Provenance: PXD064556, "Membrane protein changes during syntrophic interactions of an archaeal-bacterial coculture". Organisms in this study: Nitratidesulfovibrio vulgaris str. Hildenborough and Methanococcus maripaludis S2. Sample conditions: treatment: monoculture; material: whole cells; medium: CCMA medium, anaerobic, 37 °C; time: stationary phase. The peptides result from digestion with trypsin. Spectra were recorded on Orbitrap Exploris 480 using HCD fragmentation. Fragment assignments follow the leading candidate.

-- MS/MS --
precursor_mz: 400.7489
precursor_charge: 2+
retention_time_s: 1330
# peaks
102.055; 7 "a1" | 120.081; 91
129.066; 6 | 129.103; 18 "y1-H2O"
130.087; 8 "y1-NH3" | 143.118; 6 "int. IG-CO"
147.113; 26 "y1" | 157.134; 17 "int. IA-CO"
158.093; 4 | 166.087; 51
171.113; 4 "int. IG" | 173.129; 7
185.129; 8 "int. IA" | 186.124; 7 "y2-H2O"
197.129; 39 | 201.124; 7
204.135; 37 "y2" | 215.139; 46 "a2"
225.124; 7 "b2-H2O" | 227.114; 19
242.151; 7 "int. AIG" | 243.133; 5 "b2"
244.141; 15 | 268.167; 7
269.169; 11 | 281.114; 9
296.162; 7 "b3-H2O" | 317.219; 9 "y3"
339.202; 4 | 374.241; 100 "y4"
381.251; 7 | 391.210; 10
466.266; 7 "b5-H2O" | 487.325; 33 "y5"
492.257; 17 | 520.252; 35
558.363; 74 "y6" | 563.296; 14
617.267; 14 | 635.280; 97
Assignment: EIAIGLGK - very strong
PTMs: none | Chemical formula: C36H65N9O11 | Calculated mass: 799.4804 Da | Precursor error: +3.6 ppm | Explained intensity: 48% | From protein: Archaeal Rqc2 homolog aRqcH (rqcH, Q6LYG3) | Observed mass: 799.483 Da | Residues whose order the peaks leave open: E1-I2